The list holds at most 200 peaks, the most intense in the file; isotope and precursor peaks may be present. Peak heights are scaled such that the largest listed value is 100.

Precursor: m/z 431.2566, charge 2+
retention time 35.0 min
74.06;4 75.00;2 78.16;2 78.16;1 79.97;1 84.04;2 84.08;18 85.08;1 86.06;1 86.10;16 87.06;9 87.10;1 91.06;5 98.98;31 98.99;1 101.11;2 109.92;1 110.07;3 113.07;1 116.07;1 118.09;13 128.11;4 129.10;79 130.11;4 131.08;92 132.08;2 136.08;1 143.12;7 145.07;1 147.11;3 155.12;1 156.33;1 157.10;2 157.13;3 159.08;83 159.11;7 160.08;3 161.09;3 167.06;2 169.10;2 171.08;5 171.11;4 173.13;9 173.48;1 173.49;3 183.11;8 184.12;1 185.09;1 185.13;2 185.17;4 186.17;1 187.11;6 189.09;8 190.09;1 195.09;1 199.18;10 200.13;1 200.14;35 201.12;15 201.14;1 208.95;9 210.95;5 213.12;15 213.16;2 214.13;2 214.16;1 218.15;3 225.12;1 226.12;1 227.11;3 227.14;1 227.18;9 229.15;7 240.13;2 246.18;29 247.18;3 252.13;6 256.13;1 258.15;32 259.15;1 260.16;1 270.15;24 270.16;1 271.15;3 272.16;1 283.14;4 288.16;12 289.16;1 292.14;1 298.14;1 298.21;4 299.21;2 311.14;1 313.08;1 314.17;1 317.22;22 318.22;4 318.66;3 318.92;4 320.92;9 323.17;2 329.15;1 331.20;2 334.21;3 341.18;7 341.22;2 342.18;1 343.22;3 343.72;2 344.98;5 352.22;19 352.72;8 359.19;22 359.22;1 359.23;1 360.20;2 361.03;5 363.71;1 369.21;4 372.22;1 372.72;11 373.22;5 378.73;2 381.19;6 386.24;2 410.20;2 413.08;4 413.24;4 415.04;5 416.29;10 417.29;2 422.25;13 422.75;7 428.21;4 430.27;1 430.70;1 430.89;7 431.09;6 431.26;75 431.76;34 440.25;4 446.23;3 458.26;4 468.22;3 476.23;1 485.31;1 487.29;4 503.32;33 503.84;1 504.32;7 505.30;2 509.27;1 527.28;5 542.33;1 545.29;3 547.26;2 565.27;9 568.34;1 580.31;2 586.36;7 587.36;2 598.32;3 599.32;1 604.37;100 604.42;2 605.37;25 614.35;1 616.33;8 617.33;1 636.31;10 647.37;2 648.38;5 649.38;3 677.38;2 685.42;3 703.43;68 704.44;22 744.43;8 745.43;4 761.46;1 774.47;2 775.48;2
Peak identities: 118.09: y1 +V; 246.18: y2 +K; 317.22: y3 +A; 416.29: y4 +V; 503.32: y5 +S; 604.37: y6 +T; 703.43: y7 +V; 352.22: y7 2+; 774.47: y8 +A; 159.08: b2 +SA; 258.15: b3 +V; 359.19: b4 +T; 446.23: b5 +S; 545.29: b6 +V; 616.33: b7 +A; 744.43: b8 +K; 372.72: b8 2+; 229.15: y2-NH3; 299.21: y3-H2O; 200.13: y4-NH3 2+; 485.31: y5-H2O; 586.36: y6-H2O; 685.42: y7-H2O; 343.22: y7-H2O 2+; 378.73: y8-H2O 2+; 240.13: b3-H2O; 341.18: b4-H2O; 428.21: b5-H2O; 527.28: b6-H2O; 598.32: b7-H2O; 363.71: b8-H2O 2+; 131.08: a2; 331.20: a4; 422.25: precursor-H2O 2+; 431.26: precursor 2+; 143.12: internal-AV-CO; 159.11: internal-SV-CO; 161.09: internal-TS-CO; 169.10: internal-SV-H2O; 171.08: internal-TS-H2O; 171.11: internal-AV; 173.13: internal-VT-CO; 183.11: internal-VT-H2O; 187.11: internal-SV; 189.09: internal-TS; 200.14: internal-AK; 201.12: internal-VT; 270.15: internal-VTS-H2O; 272.16: internal-AVT; 288.16: internal-VTS; 386.24: internal-SVAK; 74.06: imm. T; 84.08: imm. K-NH3; 101.11: imm. K; 85.08: imm. K-NH3 isotope; 132.08: a2 isotope; 160.08: b2 isotope; 184.12: internal-VT-H2O isotope; 190.09: internal-TS isotope; 201.14: internal-AK isotope; 247.18: y2 isotope; 259.15: b3 isotope; 271.15: internal-VTS-H2O isotope; 289.16: internal-VTS isotope; 318.22: y3 isotope; 342.18: b4-H2O isotope; 343.72: y7-H2O 2+ isotope; 352.72: y7 2+ isotope; 360.20: b4 isotope; 373.22: b8 2+ isotope; 417.29: y4 isotope; 422.75: precursor-H2O 2+ isotope; 431.76: precursor 2+ isotope; 504.32: y5 isotope; 587.36: y6-H2O isotope; 599.32: b7-H2O isotope; 605.37: y6 isotope; 617.33: b7 isotope; 704.44: y7 isotope; 745.43: b8 isotope; 775.48: y8 isotope
Best candidate: SAVTSVAKV
Chance of being right: 0.99
Lower-ranked matches: nothing close
Mods: none | Molecular formula: C37H68N10O13 | Calculated monoisotopic mass: 860.4967 Da | Share of listed intensity explained: 71% | Backbone bonds with an ion: 8 of 8 | Species: Homo sapiens | Precursor neutral mass: 860.499 Da

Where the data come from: Taxon: Homo sapiens. Sample details: run type: fraction series; strain: SK-N-MC expressing HLA-A*02:01; material: cells; health: Ewing sarcoma; treatment: interferon gamma; dose: 100 IU/mL; time: 24 h; extract: HLA class I peptides (bb7.2 immunoprecipitation); fraction: 2. Peptides analyzed as is, no protease digest. Instrument: Orbitrap Fusion, HCD.